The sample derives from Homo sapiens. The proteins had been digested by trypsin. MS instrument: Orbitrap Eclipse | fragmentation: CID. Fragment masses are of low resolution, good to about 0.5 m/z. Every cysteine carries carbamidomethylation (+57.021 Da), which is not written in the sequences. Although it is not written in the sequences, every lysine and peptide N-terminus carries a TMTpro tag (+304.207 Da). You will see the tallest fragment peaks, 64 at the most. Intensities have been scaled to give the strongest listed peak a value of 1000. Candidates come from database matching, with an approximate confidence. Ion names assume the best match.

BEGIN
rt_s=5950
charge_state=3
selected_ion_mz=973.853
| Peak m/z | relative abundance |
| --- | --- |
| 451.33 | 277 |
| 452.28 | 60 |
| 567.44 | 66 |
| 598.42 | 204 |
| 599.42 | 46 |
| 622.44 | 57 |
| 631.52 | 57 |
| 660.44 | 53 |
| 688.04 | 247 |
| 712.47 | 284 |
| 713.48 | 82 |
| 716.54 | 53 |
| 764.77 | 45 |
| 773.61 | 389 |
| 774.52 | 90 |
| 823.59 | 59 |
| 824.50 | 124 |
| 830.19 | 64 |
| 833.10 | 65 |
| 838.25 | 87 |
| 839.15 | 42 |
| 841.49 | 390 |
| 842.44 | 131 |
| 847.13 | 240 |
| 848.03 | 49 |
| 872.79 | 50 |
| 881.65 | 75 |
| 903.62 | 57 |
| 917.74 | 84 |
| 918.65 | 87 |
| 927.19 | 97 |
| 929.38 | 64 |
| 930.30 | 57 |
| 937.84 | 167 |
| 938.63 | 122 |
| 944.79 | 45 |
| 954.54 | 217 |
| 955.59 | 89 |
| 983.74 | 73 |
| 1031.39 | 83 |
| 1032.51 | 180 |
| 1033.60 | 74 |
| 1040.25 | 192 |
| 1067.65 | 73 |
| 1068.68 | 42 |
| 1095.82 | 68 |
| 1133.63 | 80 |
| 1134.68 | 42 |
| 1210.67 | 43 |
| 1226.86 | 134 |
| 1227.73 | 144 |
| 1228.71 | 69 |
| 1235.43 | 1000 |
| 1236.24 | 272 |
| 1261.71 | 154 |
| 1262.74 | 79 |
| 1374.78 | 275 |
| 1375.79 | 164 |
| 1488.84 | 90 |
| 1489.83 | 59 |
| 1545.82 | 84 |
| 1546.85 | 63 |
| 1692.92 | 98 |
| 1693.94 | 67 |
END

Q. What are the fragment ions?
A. 451.33 = y1, 452.28 = y1 M+1, 598.42 = y2, 599.42 = y2 M+1, 660.44 = b3, 688.04 = b9(2+) or y8(2+), 712.47 = y3, 713.48 = y3 M+1, 716.54 = y9(2+), 773.61 = y10(2+) or b11(2+), 823.59 = y4-H2O, 824.50 = y4-NH3, 830.19 = y11(2+), 838.25 = b12-H2O(2+), 841.49 = y4, 842.44 = y4 M+1, 847.13 = b12(2+), 903.62 = b5, 927.19 = b13(2+), 944.79 = y13(2+), 954.54 = y5, 955.59 = y5 M+1, 983.74 = b14(2+), 1032.51 = b6, 1033.60 = b6 M+1, 1040.25 = b15(2+), 1067.65 = y6, 1068.68 = y6 M+1, 1095.82 = b16-H2O(2+), 1133.63 = b7, 1134.68 = b7 M+1, 1210.67 = y7-NH3, 1227.73 = y7, 1228.71 = y7 M+1, 1235.43 = b18(2+), 1261.71 = b8, 1262.74 = b8 M+1, 1374.78 = y8 or b9, 1488.84 = b10, 1489.83 = b10 M+1, 1545.82 = y10 or b11, 1692.92 = b12, 1693.94 = b12 M+1

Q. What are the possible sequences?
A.
#1 LLENEETQINGFCIIENFK, very high